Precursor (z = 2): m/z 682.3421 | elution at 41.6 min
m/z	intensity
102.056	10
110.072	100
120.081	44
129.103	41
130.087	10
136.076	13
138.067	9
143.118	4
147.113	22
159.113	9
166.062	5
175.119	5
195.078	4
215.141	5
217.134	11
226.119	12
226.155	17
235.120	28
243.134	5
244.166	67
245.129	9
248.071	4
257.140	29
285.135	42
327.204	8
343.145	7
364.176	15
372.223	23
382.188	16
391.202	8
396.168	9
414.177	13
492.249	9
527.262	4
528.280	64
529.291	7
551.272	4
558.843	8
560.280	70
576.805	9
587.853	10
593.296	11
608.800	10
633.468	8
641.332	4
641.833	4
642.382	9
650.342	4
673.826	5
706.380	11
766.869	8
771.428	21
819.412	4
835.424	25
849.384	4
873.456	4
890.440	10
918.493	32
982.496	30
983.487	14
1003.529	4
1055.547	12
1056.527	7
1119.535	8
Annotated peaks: y1 +K = 147.113; y2 +P = 244.166; y3 +M(+15.99) = 391.202; y4 +T = 492.249; y5 +T = 593.296; y6 +I = 706.380; y7 +E = 835.424; y8 +F = 982.496; y9^2 +H = 560.280; y10^2 +P = 608.800; b2 +FP = 245.129; b3 +H = 382.188; y1-18 = 129.103; y1-17 = 130.087; y2-18 = 226.155; y3-64 = 327.204; y6-64 = 642.382; y7-64 = 771.428; y8-64 = 918.493; y9-64 = 1055.547; y9-64^2 = 528.280; y9-18^2 = 551.272; y10-64^2 = 576.805; b3-18 = 364.176; a2 = 217.134; p-64^2 = 650.342; p-17^2 = 673.826; internal IT = 215.141; internal PH = 235.120; internal EI = 243.134; internal HF-28 = 257.140; internal HF = 285.135; internal HFE-18 = 396.168; internal HFE = 414.177; internal HFEI = 527.262; Imm-E = 102.056; Imm-H = 110.072; Imm-F = 120.081
Top hit: FPHFEITTM(+15.99)PK (prob. 99%)
Modifications: oxidation on M9
Cleavages seen: 10 of 10
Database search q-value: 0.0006
Protein match: BCL-6 corepressor-like protein 1 (BCORL1, Q5H9F3)
Location: 1717-1727
Protein's organism: Homo sapiens
Residues whose order the peaks leave open: none

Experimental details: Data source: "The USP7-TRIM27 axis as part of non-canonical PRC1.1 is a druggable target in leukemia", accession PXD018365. The analysed material came from Homo sapiens. The study examines how the deubiquitinase USP7 and TRIM27 contribute to the non-canonical PRC1.1 Polycomb complex in leukemia cells. GFP-tagged Polycomb subunits or USP7 were pulled down from K562 nuclear extracts, and interactors were quantified label-free. Pull-downs compared USP7 inhibitor (P22077) treatment with DMSO vehicle. Experimental condition: strain: K562; genotype: expressing GFP-RING1B; treatment: vehicle (DMSO); extract: GFP-Trap pull-down. Proteolysis was carried out with trypsin. Run on Q Exactive, fragmented with HCD.